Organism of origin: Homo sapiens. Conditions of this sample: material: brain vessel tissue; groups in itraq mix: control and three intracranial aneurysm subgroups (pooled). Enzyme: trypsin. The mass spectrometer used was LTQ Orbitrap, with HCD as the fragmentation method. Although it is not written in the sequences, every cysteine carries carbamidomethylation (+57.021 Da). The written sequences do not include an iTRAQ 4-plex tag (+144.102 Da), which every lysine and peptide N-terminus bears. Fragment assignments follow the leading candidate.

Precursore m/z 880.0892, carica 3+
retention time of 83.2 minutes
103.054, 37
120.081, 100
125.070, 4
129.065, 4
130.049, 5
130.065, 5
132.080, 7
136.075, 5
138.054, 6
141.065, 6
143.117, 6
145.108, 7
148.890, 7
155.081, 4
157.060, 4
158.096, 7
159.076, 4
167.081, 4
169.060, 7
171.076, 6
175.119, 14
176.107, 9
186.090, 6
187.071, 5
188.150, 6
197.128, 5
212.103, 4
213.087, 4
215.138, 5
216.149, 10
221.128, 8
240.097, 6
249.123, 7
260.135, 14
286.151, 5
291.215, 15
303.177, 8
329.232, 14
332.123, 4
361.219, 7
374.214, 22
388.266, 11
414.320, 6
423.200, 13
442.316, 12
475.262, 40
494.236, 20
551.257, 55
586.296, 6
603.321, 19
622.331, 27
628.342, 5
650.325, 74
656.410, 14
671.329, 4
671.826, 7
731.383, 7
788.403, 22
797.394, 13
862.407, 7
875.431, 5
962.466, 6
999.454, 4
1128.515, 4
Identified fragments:
175.119: y1+ +R
303.177: y2+ +Q
374.214: y3+ +A
475.262: y4+ +T
603.321: y5+ +Q
731.383: y6+ +Q
788.403: y7+ +G
875.431: y8+ +S
962.466: y9+ +S
260.135: b1+ +D
423.200: b2+ +Y
494.236: b3+ +A
551.257: b4+ +G
650.325: b5+ +V
797.394: b6+ +F
999.454: b8+ +SD
286.151: y2-NH3+
586.296: y5-NH3+
622.331: a5+
129.065: AG internal
159.076: DA-CO internal
187.071: DA internal
197.128: LT-H2O internal
215.138: LT internal
221.128: TF-CO internal
249.123: TF internal
120.081: imm F
136.075: imm Y
145.108: cleaved tag
Likeliest peptide: DYAGVFSDAGLTFTSSSGQQTAQR
Assignment confidence: high
Other possibilities: -
Theoretical neutral mass: 2637.2429 Da | Error: +1.1 ppm | Bonds covered: 16 of 23 | Protein match: Complement C3 (C3, P01024) | Protein positions: 634-657 | Taxon: Homo sapiens | Observed mass: 2637.246 Da | Residues the ladder does not order: S7-D8, A9-S15